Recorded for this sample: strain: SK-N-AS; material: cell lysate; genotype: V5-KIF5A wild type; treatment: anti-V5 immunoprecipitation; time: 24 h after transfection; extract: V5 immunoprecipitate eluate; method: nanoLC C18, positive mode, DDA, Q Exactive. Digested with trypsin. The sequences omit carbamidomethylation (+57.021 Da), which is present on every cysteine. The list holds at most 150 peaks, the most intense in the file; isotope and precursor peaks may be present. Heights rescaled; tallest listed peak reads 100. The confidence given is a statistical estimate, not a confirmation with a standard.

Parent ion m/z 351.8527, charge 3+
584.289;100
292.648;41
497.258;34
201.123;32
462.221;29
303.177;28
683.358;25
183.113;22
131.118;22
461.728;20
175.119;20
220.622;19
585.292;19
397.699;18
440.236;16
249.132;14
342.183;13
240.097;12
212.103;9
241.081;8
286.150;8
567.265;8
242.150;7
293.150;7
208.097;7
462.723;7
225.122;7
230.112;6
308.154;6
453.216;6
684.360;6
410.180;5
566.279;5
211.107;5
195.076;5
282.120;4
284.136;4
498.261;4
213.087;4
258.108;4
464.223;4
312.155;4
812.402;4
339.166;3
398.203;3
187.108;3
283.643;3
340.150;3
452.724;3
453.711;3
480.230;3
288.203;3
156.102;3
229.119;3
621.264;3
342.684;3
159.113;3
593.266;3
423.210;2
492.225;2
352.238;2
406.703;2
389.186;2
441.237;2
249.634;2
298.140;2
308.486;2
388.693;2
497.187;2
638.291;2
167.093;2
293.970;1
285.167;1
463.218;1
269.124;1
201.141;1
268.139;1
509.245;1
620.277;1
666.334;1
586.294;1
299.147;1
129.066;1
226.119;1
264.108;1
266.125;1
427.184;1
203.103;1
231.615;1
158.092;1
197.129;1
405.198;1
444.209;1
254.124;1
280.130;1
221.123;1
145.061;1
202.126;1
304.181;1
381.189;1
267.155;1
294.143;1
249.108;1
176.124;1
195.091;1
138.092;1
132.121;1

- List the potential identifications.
  LQEVSGHQR
Match confidence: 0.99
Next best: none found

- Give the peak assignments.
  145.061: internal SG; 158.092: y1-17; 159.113: internal VS-28; 175.119: y1; 176.124: y1 M+1; 187.108: internal VS; 201.123: internal EV-28; 202.126: internal EV-28 M+1; 211.107: internal EV-18; 220.622: y3^2; 221.123: y3^2 M+1; 225.122: b2-17; 229.119: internal EV; 230.112: internal QE-28; 240.097: internal QE-18; 242.150: b2; 249.132: y4^2; 249.634: y4^2 M+1; 258.108: internal QE; 264.108: internal SGH-18; 266.125: internal HQ; 282.120: internal SGH; 283.643: y5-18^2; 284.136: y5-17^2; 285.167: y2-18; 286.150: y2-17; 292.648: y5^2; 293.150: y5^2 M+1; 303.177: y2; 304.181: y2 M+1; 342.183: y6^2; 342.684: y6^2 M+1; 381.189: internal VSGH; 397.699: y7-18^2; 398.203: y7-18^2 M+1; 406.703: y7^2; 410.180: internal SGHQ; 423.210: y3-17; 440.236: y3; 441.237: y3 M+1; 444.209: internal QEVS; 461.728: y8-18^2; 462.221: y8-17^2; 462.723: y8-17^2 M+1; 480.230: y4-17; 497.258: y4; 498.261: y4 M+1; 566.279: y5-18; 567.265: y5-17; 584.289: y5; 585.292: y5 M+1; 586.294: y5 M+2; 666.334: y6-17; 683.358: y6; 684.360: y6 M+1; 812.402: y7

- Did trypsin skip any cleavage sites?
  There are none.

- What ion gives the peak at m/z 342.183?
  m/z 342.183 is y6^2: the last 6 residues (VSGHQR), charge 2+.

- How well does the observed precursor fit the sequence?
  Theory gives m/z 351.8527; the error is then 0.0 ppm.

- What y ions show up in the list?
  y1, y2, y3, y4, y5, y6 and y7.